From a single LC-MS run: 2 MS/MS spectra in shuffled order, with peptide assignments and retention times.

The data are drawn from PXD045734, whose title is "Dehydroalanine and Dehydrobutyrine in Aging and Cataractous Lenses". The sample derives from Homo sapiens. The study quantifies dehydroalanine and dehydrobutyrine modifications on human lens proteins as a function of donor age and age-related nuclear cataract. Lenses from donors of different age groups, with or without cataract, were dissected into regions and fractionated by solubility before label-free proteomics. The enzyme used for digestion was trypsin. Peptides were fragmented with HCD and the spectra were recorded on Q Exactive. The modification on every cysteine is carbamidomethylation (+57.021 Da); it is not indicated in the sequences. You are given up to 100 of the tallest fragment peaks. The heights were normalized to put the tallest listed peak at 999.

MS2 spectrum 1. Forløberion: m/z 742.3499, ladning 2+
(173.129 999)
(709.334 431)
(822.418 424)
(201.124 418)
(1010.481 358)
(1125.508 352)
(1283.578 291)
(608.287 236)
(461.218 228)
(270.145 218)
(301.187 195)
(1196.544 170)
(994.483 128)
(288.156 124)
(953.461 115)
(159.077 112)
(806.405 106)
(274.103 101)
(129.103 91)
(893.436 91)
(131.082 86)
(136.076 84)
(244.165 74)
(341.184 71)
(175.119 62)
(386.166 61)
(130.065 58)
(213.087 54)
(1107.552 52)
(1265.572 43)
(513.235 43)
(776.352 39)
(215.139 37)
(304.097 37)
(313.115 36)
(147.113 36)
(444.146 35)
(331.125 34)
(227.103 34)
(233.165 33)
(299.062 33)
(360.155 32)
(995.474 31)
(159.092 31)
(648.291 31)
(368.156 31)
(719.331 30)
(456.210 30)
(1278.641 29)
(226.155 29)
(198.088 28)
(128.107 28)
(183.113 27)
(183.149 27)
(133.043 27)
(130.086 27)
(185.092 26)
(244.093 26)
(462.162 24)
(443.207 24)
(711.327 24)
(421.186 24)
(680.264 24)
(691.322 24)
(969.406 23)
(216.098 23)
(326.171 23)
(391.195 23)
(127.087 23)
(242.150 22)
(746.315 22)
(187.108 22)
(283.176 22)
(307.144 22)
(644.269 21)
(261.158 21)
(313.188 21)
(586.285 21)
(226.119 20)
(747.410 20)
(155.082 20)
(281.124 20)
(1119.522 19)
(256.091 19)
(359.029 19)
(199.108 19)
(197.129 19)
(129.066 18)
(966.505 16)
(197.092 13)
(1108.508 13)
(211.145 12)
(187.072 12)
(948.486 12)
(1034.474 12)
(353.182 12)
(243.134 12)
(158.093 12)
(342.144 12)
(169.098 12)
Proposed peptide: SLSADGMLTFCGPK
How sure: 99%
Also possible: none found
Peak assignments: y1+ at 147.113, y2+ at 244.165, y3+ at 301.187, y4+ at 461.218, y5+ at 608.287, y6+ at 709.334, y7+ at 822.418, y8+ at 953.461, y9+ at 1010.481, y10+ at 1125.508, y11+ at 1196.544, y12+ at 1283.578, b2+ at 201.124, b3+ at 288.156, y1-H2O+ at 129.103, y1-NH3+ at 130.086, y2-H2O+ at 226.155, y3-H2O+ at 283.176, y4-H2O+ at 443.207, y6-H2O+ at 691.322, y12-H2O+ at 1265.572, b2-H2O+ at 183.113, b3-H2O+ at 270.145, b4-H2O+ at 341.184, b5-H2O+ at 456.210, b6-H2O+ at 513.235, b7-H2O+ at 644.269, a2+ at 173.129, GP-CO internal at 127.087, SA-CO internal at 131.082, GP internal at 155.082, SA internal at 159.077, AD internal at 187.072, LT-H2O internal at 197.129, LT internal at 215.139, ADG internal at 244.093, SAD-H2O internal at 256.091, SAD internal at 274.103, DGM internal at 304.097, SADG internal at 331.125, imm. C(cam) at 133.043
Retention time: 39.9 min

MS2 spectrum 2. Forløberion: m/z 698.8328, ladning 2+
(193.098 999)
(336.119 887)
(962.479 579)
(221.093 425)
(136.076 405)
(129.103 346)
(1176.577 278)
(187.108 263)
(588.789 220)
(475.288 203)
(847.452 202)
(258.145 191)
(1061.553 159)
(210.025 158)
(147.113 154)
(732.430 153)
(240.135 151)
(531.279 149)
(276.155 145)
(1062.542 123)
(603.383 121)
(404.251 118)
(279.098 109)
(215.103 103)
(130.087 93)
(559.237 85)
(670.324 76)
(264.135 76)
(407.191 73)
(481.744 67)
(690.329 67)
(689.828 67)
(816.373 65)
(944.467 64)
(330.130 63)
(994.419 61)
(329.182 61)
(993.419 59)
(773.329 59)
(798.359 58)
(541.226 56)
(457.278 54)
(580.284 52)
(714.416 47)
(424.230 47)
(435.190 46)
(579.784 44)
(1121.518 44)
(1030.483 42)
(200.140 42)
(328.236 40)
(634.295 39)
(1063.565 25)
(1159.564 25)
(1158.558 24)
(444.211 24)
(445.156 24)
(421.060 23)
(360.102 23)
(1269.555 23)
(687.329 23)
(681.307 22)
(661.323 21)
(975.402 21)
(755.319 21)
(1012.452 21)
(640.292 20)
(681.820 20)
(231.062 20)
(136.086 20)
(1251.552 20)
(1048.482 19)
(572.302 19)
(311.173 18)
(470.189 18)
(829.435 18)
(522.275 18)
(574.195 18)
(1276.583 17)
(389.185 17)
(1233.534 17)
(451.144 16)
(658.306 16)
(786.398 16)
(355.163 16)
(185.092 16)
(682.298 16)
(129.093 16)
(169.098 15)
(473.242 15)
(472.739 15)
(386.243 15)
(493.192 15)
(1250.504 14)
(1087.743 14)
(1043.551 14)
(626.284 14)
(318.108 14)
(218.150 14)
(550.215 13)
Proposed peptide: GYN(+0.98)VN(+0.98)DEKAKEK
How sure: 99%
Also possible: none found
Peak assignments: y1+ at 147.113, y2+ at 276.155, y3+ at 404.251, y4+ at 475.288, y5+ at 603.383, y6+ at 732.430, y7+ at 847.452, y7++ at 424.230, y8+ at 962.479, y8++ at 481.744, y9+ at 1061.553, y9++ at 531.279, y10+ at 1176.577, y10++ at 588.789, y11++ at 670.324, b2+ at 221.093, b3+ at 336.119, b4+ at 435.190, b5+ at 550.215, b9+ at 993.419, b10+ at 1121.518, y1-H2O+ at 129.103, y1-NH3+ at 130.087, y2-H2O+ at 258.145, y3-H2O+ at 386.243, y4-H2O+ at 457.278, y6-H2O+ at 714.416, y8-H2O+ at 944.467, y8-H2O++ at 472.739, y9-H2O++ at 522.275, y10-H2O+ at 1158.558, y10-H2O++ at 579.784, y10-NH3++ at 580.284, y11-H2O++ at 661.323, b3-H2O+ at 318.108, b9-H2O+ at 975.402, b11-NH3+ at 1233.534, a2+ at 193.098, a4+ at 407.191, precursor-H2O++ at 689.828, N(+0.98)V-CO internal at 187.108, KA internal at 200.140, N(+0.98)V internal at 215.103, N(+0.98)D internal at 231.062, YN(+0.98) internal at 279.098, EKA-H2O internal at 311.173, KAK internal at 328.236, EKA internal at 329.182, N(+0.98)VN(+0.98) internal at 330.130, N(+0.98)DE internal at 360.102, DEKA internal at 444.211, N(+0.98)VN(+0.98)D internal at 445.156, YN(+0.98)VN(+0.98) internal at 493.192, imm. Y at 136.076, y8-H2O++ isotope at 473.242, precursor-H2O++ isotope at 690.329, b9+ isotope at 994.419, y10-H2O+ isotope at 1159.564
Retention time: 17.8 min